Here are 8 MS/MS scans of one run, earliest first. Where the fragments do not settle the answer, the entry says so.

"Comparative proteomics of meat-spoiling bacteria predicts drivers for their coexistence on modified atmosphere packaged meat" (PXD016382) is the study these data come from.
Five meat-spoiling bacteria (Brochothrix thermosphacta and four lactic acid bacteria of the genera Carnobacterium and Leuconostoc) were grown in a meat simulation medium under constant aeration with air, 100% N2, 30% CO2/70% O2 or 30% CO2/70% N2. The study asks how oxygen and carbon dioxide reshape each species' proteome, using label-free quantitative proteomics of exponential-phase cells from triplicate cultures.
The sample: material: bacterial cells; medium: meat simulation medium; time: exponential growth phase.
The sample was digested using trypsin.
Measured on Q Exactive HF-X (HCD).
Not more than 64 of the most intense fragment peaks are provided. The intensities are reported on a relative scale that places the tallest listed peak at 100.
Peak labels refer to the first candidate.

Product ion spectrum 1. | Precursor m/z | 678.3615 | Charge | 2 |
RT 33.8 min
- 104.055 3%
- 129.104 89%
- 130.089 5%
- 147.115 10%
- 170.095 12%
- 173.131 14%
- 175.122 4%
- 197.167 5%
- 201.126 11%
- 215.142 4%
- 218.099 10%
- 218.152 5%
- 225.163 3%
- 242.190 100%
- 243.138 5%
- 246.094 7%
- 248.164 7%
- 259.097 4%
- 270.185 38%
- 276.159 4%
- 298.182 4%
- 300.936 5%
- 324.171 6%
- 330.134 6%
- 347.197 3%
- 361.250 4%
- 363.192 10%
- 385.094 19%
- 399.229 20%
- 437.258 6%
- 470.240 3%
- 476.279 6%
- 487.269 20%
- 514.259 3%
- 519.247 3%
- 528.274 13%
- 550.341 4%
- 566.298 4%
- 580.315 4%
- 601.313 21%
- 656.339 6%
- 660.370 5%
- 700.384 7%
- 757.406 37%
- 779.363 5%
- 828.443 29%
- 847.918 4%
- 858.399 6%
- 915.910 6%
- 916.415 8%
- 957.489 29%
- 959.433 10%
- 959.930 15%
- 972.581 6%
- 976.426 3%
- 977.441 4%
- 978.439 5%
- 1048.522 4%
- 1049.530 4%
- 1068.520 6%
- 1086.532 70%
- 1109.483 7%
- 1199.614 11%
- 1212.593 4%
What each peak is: y1 +R at 175.12, y4 +PNT at 487.27, y5 +N at 601.31, y6 +V at 700.38, y7 +G at 757.41, y8 +A at 828.44, y9 +E at 957.49, y10 +E at 1086.53, y11 +L at 1199.61, b2 +[Carbamidomethyl]-VL at 270.19, b3 +E at 399.23, b4 +E at 528.27, b6 +AG at 656.34, y4-NH3 at 470.24, y10-H2O at 1068.52, a1 at 129.10, a2 at 242.19, internal LE-CO at 215.14, internal LE at 243.14, internal EE at 259.10, internal EEA at 330.13
Proposed sequence: [Carbamidomethyl]-VLEEAGVNPNTR
Confidence in the match: 0.80

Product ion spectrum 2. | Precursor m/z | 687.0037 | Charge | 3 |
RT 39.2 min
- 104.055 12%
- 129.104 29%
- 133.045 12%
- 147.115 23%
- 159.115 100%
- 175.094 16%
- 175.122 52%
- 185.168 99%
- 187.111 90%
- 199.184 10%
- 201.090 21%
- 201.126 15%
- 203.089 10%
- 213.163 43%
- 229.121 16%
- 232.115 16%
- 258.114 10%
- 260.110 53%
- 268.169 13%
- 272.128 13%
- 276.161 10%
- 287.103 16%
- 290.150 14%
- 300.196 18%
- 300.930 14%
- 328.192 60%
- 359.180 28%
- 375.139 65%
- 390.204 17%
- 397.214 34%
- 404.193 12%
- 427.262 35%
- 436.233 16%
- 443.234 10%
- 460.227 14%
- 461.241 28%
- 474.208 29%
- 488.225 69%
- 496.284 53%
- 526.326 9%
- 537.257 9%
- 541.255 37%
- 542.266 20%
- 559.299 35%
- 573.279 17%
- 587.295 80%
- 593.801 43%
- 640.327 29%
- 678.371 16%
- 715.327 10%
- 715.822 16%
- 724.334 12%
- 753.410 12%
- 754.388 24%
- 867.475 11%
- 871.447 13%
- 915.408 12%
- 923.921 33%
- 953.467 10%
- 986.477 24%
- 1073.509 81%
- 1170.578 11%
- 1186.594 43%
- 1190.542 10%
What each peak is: y1 +R at 175.12, y2 +D at 290.15, y3 +N at 404.19, y4 +H at 541.26, y5 +V at 640.33, y6 +I at 753.41, y11 2+ at 724.33, y15 2+ at 923.92, b2 +IV at 213.16, b3 +N[Deamidated] at 328.19, y11-H2O 2+ at 715.33, y11-NH3 2+ at 715.82, y15-NH3 2+ at 915.41, a2 at 185.17, a3 at 300.20, internal VN[Deamidated]G at 272.13, internal N[Deamidated]GN at 287.10, imm C(cam) at 133.05
Proposed sequence: IVN[Deamidated]GNIQENC[Carbamidomethyl]YIVHNDR
Confidence in the match: 0.90
Also possible: IVNGN[Deamidated]IQENC[Carbamidomethyl]YIVHNDR, probability 0.05
Backbone bonds with an ion: 9 of 16
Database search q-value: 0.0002
Protein: MBL fold metallo-hydrolase (yqgX, A0A1D2KCQ7)
Species: Brochothrix thermosphacta

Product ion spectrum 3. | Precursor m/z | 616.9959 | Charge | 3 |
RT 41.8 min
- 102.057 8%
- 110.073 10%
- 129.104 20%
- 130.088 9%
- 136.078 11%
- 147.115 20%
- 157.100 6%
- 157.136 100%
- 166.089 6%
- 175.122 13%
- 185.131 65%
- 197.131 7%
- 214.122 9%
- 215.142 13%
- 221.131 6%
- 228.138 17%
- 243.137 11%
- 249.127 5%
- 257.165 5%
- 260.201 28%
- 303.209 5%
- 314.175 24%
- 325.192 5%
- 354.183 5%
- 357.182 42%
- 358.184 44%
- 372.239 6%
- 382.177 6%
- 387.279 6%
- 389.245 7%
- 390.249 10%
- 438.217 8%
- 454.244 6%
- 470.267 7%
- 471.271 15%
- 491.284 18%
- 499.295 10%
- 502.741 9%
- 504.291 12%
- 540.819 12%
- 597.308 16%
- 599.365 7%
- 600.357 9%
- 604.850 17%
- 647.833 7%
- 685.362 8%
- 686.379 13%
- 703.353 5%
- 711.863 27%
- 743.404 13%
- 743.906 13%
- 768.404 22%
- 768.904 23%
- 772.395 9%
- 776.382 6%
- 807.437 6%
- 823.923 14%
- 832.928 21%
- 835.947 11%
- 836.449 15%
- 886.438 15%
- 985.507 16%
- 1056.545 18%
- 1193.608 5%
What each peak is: y1 +K at 147.12, y3 +GV at 303.21, y5 +VD[Dehydrated] at 499.30, y7 +GE at 685.36, y8 +S at 772.40, y9 +N at 886.44, y10 +V at 985.51, y11 +A at 1056.55, y12 +H at 1193.61, y12 2+ at 597.31, y13 2+ +T at 647.83, y15 2+ +GA at 711.86, y16 2+ +L at 768.40, y17 2+ +E at 832.93, b2 +AL at 185.13, b3 +E at 314.18, y1-H2O at 129.10, y1-NH3 at 130.09, y15-NH3 2+ at 703.35, y17-H2O 2+ at 823.92, a2 at 157.14, internal GV at 157.10, internal VN at 214.12, internal LE-CO at 215.14, internal LE at 243.14, imm E at 102.06, imm H at 110.07, y16 2+ M+1 at 768.90
Proposed sequence: ALELGATHAVNSGEVD[Dehydrated]GVK
Confidence in the match: 0.80

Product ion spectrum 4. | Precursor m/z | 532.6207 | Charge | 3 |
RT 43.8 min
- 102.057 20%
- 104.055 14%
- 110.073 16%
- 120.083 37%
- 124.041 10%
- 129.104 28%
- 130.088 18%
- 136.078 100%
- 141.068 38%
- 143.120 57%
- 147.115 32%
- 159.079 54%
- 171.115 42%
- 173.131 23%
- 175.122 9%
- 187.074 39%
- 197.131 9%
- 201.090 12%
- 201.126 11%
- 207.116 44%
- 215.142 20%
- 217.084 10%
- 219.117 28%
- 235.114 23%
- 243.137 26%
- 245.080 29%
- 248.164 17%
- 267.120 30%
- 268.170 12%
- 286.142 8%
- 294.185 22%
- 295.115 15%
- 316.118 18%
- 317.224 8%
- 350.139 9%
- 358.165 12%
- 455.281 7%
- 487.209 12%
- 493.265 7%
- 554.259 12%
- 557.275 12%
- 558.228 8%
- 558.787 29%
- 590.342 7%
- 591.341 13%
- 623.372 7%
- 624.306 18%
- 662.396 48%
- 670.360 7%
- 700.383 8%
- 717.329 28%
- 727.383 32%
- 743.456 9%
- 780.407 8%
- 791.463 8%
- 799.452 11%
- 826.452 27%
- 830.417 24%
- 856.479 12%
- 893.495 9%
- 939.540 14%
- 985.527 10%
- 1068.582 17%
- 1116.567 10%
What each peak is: y1 +K at 147.12, y2 +T at 248.16, y4 +H[Carbamidomethyl]D at 557.28, y5 +I at 670.36, y6 +G at 727.38, y7 +V at 826.45, y8 +I at 939.54, y9 +E at 1068.58, y10 2+ +I at 591.34, b2 +VA at 171.12, b3 +D at 286.14, y1-H2O at 129.10, y1-NH3 at 130.09, a2 at 143.12, internal ADE at 316.12, internal DEI at 358.17, internal DEIE at 487.21, imm E at 102.06, imm H at 110.07
Proposed sequence: VADEIEIVGIH[Carbamidomethyl]DTK
Confidence in the match: 0.65
Also possible: VADEIEIVGIHD[Carbamidomethyl]TK, probability 0.10

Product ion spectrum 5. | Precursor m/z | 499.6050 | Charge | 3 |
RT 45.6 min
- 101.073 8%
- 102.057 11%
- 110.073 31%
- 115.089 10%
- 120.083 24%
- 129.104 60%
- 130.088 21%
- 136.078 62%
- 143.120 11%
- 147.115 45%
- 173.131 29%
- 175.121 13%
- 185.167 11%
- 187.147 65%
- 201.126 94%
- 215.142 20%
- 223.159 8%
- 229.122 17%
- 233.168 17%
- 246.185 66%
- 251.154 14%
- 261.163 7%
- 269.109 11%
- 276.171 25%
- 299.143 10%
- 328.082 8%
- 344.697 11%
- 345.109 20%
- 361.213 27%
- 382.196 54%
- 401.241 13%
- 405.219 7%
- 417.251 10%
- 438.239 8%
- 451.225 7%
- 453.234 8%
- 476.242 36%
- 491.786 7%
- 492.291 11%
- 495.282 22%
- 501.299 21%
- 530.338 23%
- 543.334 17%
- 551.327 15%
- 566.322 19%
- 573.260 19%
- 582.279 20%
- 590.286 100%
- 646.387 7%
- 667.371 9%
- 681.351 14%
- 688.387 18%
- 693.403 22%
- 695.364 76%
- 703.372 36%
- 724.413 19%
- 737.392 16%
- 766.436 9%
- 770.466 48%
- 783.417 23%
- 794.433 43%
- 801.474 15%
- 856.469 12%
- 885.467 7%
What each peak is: y1 +K at 147.12, y2 +V at 246.19, y3 +D at 361.21, y4 +N[Deamidated] at 476.24, y5 +N at 590.29, y6 +L at 703.37, b3 +IMH at 382.20, b4 +I at 495.28, b5 +A at 566.32, b6 +E at 695.36, b7 +V at 794.43, y1-H2O at 129.10, y1-NH3 at 130.09, y5-NH3 at 573.26, a6 at 667.37, a7 at 766.44, internal NN[Deamidated]D at 345.11, internal MHIA at 453.23, imm E at 102.06, imm H at 110.07
Proposed sequence: IMHIAEVLNN[Deamidated]DVK
Confidence in the match: 0.98
Backbone bonds with an ion: 10 of 12
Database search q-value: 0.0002
Protein: Iron-sulfur oxidase component (lutA, A0A1D2K8Z4)
Species: Brochothrix thermosphacta

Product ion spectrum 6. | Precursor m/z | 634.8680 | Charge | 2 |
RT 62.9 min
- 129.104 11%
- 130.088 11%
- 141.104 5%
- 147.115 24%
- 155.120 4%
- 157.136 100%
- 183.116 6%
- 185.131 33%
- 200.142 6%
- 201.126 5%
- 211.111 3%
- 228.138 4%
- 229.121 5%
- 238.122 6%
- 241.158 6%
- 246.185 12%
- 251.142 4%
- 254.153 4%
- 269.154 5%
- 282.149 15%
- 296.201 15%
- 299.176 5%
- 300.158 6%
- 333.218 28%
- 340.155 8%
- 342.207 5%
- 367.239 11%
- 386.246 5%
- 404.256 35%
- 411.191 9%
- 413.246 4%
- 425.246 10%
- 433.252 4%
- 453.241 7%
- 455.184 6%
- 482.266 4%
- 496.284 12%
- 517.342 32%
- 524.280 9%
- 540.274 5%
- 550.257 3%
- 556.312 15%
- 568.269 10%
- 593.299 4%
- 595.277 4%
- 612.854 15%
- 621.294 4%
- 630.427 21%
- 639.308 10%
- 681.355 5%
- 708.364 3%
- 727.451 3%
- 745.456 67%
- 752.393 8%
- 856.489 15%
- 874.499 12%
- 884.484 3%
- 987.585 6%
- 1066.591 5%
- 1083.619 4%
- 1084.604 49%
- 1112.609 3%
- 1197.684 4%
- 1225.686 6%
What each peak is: y1 +K at 147.12, y2 +V at 246.19, y3 +S at 333.22, y4 +A at 404.26, y5 +I at 517.34, y6 +I at 630.43, y7 +D at 745.46, y8 +E at 874.50, y9 +I at 987.59, y10 +N[Ammonia-loss] at 1084.60, y11 +L at 1197.68, b2 +AL at 185.13, b3 +N[Ammonia-loss] at 282.15, b5 +IE at 524.28, b6 +D at 639.31, b7 +I at 752.39, y1-H2O at 129.10, y1-NH3 at 130.09, y4-H2O at 386.25, y7-H2O at 727.45, y8-H2O at 856.49, y10-H2O at 1066.59, b6-H2O at 621.29, a2 at 157.14, a3 at 254.15, a5 at 496.28, internal LN[Ammonia-loss]-CO at 183.12, internal DI-CO at 201.13, internal LN[Ammonia-loss] at 211.11, internal DI at 229.12, internal N[Ammonia-loss]IE at 340.16, internal DII at 342.21, internal DIIA at 413.25, internal LN[Ammonia-loss]IE at 453.24, internal N[Ammonia-loss]IED at 455.18
Proposed sequence: ALN[Ammonia-loss]IEDIIASVK
Confidence in the match: 0.75

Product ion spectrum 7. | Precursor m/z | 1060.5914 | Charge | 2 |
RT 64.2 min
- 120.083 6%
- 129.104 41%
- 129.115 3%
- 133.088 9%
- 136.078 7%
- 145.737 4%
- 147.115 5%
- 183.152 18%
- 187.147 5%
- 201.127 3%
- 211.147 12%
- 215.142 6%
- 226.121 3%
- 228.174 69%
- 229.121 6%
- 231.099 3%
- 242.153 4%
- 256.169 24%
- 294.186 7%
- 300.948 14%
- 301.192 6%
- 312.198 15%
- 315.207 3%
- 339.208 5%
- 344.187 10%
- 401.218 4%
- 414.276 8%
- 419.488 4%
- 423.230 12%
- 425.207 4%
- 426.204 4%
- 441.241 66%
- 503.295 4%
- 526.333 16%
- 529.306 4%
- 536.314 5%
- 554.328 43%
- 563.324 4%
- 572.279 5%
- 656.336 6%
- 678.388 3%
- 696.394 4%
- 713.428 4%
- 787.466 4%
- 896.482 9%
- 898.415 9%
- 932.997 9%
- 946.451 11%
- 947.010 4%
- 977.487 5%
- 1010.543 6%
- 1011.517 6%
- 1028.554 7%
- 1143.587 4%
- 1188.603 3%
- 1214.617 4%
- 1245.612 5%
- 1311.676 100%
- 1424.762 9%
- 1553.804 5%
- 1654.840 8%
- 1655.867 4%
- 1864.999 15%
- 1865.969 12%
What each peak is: y1 +K at 147.12, y3 +GP at 301.19, y4 +I at 414.28, y5 +D at 529.31, y7 +AL at 713.43, y9 +WE at 1028.55, y10 +D at 1143.59, y11 +A at 1214.62, y12 +P at 1311.68, y12 2+ at 656.34, y13 +I at 1424.76, y14 +E at 1553.80, y15 +T at 1654.84, y17 +PI at 1865.00, y17 2+ at 933.00, b2 +[Carbamidomethyl]-VV at 256.17, b6 at 696.39, y9-H2O at 1010.54, y9-NH3 at 1011.52, b6-H2O at 678.39, a1 at 129.10, a2 at 228.17, internal PI-CO at 183.15, internal IT-CO at 187.15, internal LD-CO at 201.13, internal PI at 211.15, internal IT at 215.14, internal LD at 229.12, internal TE at 231.10, internal PIT-H2O at 294.19, internal PIT at 312.20, internal ITE at 344.19, internal PITE at 441.24, internal PITEI at 554.33
Proposed sequence: [Carbamidomethyl]-VVPITEIPADWEALDIGPK
Confidence in the match: 0.35

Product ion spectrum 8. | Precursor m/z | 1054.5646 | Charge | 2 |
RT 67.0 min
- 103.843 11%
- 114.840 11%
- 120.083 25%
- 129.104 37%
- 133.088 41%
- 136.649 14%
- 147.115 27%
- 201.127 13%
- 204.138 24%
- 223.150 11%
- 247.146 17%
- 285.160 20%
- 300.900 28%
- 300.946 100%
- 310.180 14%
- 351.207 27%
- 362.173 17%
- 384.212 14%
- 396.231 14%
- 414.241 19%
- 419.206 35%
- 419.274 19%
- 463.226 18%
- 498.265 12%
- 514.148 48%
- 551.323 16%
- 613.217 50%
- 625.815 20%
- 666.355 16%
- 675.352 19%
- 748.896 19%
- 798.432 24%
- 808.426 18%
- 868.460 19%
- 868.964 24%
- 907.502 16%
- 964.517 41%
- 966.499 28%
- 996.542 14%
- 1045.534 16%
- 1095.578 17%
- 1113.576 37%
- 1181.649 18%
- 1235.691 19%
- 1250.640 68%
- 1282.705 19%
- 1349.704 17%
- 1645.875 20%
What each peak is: y1 +K at 147.12, y2 +Y at 310.18, y5 +GLA at 551.32, y6 +N[Deamidated] at 666.36, y9 +GLA at 907.50, y10 +G at 964.52, y13 +SAI at 1235.69, y17 at 1645.88, b2 +VF at 247.15, b3 +D at 362.17, b4 +T at 463.23, y1-H2O at 129.10, precursor-H2O 2+ at 1045.53, internal PLAES at 498.27, imm F at 120.08
Proposed sequence: VFDTPLAESAIGGLAN[Deamidated]GLAYK
Confidence in the match: 0.90
Backbone bonds with an ion: 10 of 20
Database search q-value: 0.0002
Protein: Alpha-ketoacid dehydrogenase subunit beta (pdhB, A0A1D2LSI4)
Species: Brochothrix thermosphacta